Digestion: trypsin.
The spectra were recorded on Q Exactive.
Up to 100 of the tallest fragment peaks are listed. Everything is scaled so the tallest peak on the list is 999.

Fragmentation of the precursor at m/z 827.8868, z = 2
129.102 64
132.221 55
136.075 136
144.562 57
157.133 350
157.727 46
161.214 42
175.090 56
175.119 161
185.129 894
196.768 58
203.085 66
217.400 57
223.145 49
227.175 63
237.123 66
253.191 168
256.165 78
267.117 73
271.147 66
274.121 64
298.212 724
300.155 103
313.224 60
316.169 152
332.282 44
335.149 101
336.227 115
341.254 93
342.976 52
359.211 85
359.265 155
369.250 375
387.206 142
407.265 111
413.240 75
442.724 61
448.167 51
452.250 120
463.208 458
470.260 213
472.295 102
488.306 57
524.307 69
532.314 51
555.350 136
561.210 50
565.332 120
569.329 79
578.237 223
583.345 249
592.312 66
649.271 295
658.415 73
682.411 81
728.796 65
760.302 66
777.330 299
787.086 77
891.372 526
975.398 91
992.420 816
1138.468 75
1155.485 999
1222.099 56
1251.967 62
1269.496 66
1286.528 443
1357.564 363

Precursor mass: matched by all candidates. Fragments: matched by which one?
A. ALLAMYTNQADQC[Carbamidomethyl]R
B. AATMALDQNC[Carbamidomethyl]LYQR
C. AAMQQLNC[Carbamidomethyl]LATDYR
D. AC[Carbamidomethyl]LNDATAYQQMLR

Pick A, ALLAMYTNQADQC[Carbamidomethyl]R. Matched b and y ions per candidate: 14 for A, 1 for B, 2 for C and 1 for D.

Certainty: very strong
Fragment assignments:
136.075 → Y immonium
157.133 → a2
175.090 → int AM-CO
175.119 → y1
185.129 → b2
203.085 → int AM
227.175 → int LL
298.212 → b3
316.169 → int LAM
335.149 → y2
341.254 → a4
369.250 → b4
463.208 → y3
561.210 → y4-NH3
578.237 → y4
649.271 → y5
760.302 → y6-NH3
777.330 → y6
891.372 → y7
975.398 → y8-NH3
992.420 → y8
1138.468 → y9-NH3
1155.485 → y9
1269.496 → y10-NH3
1286.528 → y10
1357.564 → y11